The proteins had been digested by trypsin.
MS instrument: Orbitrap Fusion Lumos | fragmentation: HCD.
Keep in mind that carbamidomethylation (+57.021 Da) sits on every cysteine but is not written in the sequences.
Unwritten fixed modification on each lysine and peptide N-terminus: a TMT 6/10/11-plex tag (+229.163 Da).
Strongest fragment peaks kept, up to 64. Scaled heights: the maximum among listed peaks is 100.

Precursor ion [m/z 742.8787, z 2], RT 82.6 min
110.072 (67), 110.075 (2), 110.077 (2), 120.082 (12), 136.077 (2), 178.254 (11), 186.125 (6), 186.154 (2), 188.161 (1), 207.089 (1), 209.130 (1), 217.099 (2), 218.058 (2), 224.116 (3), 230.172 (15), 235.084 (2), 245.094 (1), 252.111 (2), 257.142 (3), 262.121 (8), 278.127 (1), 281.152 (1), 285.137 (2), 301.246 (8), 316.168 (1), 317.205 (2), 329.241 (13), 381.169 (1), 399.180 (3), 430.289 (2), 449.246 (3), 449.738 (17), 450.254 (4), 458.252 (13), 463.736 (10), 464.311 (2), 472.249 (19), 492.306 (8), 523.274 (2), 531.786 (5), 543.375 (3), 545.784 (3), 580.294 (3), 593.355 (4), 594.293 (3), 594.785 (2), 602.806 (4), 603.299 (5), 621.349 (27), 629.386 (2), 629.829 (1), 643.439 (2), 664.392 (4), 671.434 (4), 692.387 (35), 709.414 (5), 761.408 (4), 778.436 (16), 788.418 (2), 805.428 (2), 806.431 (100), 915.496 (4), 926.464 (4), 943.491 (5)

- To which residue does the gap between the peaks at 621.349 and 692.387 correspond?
  The gap is 71.038, which matches alanine (A), residue mass 71.037.

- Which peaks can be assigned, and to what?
  110.072 -> imm(H), 120.082 -> imm(F), 136.077 -> imm(Y), 224.116 -> int NH-CO, 230.172 -> intact tag, 252.111 -> int NH, 257.142 -> int HF-CO, 262.121 -> int FN, 281.152 -> y2, 285.137 -> int HF, 301.246 -> a1, 329.241 -> b1, 399.180 -> int NHF, 463.736 -> b6-NH3++, 464.311 -> a2, 472.249 -> b6++, 492.306 -> b2, 545.784 -> b7++, 593.355 -> a3, 594.293 -> b8-NH3++, 602.806 -> b8++, 621.349 -> b3, 664.392 -> a4, 692.387 -> b4, 778.436 -> a5, 788.418 -> b5-H2O, 806.431 -> b5, 915.496 -> a6, 926.464 -> b6-NH3, 943.491 -> b6

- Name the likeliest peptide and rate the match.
  VYEANHFNVY
Match probability: 99%

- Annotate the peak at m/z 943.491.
  Ion: b6. m/z: 943.491. Corresponds to the first 6 residues (VYEANH), charge 1+.

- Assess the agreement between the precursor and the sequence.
  theoretical_mz=742.8722; error=+8.7 ppm.

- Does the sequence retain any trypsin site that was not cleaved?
  None present.

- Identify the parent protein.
  GCN5-related N-acetyltransferase (Dhaf_3210, B8G1H7), residues 130 to 139.